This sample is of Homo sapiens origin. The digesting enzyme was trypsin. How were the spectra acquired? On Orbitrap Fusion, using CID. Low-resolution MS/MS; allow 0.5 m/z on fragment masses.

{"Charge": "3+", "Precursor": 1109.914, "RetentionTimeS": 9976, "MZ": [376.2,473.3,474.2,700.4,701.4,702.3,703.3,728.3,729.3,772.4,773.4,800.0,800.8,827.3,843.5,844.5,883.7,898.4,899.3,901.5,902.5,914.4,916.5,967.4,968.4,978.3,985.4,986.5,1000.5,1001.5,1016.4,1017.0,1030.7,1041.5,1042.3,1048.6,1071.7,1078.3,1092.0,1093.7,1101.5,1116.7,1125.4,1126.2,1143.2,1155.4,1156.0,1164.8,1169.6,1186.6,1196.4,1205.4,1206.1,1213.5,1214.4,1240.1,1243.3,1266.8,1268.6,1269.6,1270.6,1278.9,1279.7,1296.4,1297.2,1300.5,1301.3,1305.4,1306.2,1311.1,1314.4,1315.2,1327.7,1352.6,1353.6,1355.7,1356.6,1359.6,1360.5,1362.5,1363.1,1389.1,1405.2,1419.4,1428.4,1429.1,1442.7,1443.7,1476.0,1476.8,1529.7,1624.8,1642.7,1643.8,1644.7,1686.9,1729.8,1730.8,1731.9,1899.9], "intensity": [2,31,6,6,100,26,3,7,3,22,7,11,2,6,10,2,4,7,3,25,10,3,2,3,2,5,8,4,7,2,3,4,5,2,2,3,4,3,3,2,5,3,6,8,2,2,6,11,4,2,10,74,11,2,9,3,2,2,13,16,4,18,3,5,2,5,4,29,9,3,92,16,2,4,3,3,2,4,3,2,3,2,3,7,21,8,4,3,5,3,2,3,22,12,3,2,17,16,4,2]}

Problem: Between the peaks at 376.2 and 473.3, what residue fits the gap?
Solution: Between the peaks lies a gap of 97.1, matching proline (P), for which the residue mass is 97.1.

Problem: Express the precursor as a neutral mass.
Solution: That works out to 3326.720 Da: (m/z − 1.00728) × 3.

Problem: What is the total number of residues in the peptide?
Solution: It contains 30 residues.

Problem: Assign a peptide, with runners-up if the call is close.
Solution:
#1 YTLPPGVDPTQVSSSLSPEGTLTVEAPMPK[TMT6plex]	confident, 99%

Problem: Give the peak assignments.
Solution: y1 (376.2); y2 (473.3); y2 13C (474.2); y4 (701.4); y4 13C (702.3); b7 (728.3); b7 13C (729.3); y5 (772.4); y5 13C (773.4); y13(2+) (800.0); y14(2+) or b8 (843.5); y6 (901.5); y6 13C (902.5); y7 (1000.5); y7 13C (1001.5); y18(2+) (1030.7); b10 (1041.5); y8 (1101.5); b23(2+) (1164.8); b11 (1169.6); b24-18(2+) (1205.4); b24(2+) (1214.4); y22(2+) (1243.3); b12 (1268.6); b25-18(2+) (1269.6); b25(2+) (1278.9); b26(2+) (1314.4); b28(2+) (1428.4); b14 (1442.7); b14 13C (1443.7); b15 (1529.7); b16-18 (1624.8); b16 (1642.7); b16 13C (1643.8); b17 (1729.8); b17 13C (1730.8)

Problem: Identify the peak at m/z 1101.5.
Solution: m/z 1101.5, ion y8, the last 8 residues (TVEAPMPK), charge 1+.

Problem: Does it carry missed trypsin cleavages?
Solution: It has none.